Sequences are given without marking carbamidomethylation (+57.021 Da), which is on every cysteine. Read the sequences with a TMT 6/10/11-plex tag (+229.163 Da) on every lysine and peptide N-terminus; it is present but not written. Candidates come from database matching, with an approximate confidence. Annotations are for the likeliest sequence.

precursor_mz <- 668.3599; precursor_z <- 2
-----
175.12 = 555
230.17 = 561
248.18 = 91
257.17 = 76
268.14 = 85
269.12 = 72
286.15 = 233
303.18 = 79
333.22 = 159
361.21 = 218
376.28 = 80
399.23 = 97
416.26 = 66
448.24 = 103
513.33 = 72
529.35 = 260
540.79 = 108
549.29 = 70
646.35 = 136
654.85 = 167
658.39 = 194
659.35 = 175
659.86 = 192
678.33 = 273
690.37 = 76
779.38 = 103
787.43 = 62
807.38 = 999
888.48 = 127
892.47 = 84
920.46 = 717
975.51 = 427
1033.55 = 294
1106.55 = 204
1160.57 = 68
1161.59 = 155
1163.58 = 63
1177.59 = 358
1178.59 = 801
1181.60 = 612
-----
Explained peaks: 175.12: y1, 303.18: y2, 416.26: y3, 529.35: y4, 658.39: y5, 787.43: y6, 888.48: y7, 975.51: y8, 361.21: b1, 448.24: b2, 549.29: b3, 678.33: b4, 807.38: b5, 920.46: b6, 1033.55: b7, 1161.59: b8, 286.15: y2-NH3, 399.23: y3-NH3, 333.22: a1, 779.38: a5, 892.47: a6, 659.35: precursor-H2O++, 230.17: tag ion, 659.86: precursor-H2O++ isotope
Interpretation: MSTEEIIQR, 0.99
Modifications: only the fixed ones
Error: -1.1 ppm
From protein: 26S proteasome regulatory subunit 6A (PSMC3, P17980)
Protein positions: 36-44
Taxon: Homo sapiens
Neutral mass: 1334.705 Da

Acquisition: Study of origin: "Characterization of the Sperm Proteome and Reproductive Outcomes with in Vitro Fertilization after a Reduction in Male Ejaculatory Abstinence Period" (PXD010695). The sample was taken from Homo sapiens. Proteolysis was carried out with trypsin. MS2 spectra: HCD, acquired on Orbitrap Fusion.